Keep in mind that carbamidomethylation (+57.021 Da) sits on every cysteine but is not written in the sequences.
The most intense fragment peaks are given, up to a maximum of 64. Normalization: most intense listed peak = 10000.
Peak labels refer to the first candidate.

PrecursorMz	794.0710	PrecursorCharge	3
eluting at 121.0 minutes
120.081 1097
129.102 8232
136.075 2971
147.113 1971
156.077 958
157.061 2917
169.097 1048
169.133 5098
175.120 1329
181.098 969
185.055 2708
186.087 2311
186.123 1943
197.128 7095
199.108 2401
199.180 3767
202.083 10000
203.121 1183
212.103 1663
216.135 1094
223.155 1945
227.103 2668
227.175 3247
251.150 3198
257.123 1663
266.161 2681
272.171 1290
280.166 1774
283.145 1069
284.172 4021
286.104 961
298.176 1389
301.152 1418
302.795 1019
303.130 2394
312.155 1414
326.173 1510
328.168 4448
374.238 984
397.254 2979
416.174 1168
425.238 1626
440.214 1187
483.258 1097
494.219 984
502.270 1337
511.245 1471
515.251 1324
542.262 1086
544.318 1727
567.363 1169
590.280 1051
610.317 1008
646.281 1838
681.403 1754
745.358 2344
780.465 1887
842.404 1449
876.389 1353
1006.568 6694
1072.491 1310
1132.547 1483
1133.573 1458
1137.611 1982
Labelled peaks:
147.113,y1+
284.172,y2+
397.254,y3+
567.363,y5+
681.403,y6+
780.465,y7+
1006.568,y9+
1137.611,y10+
202.083,b2+
303.130,b3+
515.251,b10++
129.102,y1-H2O+
266.161,y2-H2O+
185.055,b2-NH3+
286.104,b3-NH3+
280.166,internal TPV-H2O
298.176,internal TPV
301.152,internal DGK
326.173,internal PEV
328.168,internal PVM
440.214,internal PEVN
542.262,internal PVMVD
610.317,internal PEVNAV
Top candidate: SNTPVMVDGKDVMPEVNAVLHK 99%
Chemical formula: C102H170N28O33S2; Mass error: -0.6 ppm; Explained intensity: 45%; Species: Proteus mirabilis

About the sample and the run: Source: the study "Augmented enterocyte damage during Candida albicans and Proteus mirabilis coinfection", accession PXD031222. Organisms in this study: Candida albicans and Proteus mirabilis HI4320. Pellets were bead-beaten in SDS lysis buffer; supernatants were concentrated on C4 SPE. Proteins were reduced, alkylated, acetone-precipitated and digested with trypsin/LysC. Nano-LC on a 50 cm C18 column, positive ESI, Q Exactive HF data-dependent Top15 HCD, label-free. The sample: strain: HI4320; medium: KBM cell culture medium; treatment: none (unconditioned medium); time: 5 h. The protease used was trypsin. The instrument was Q Exactive HF.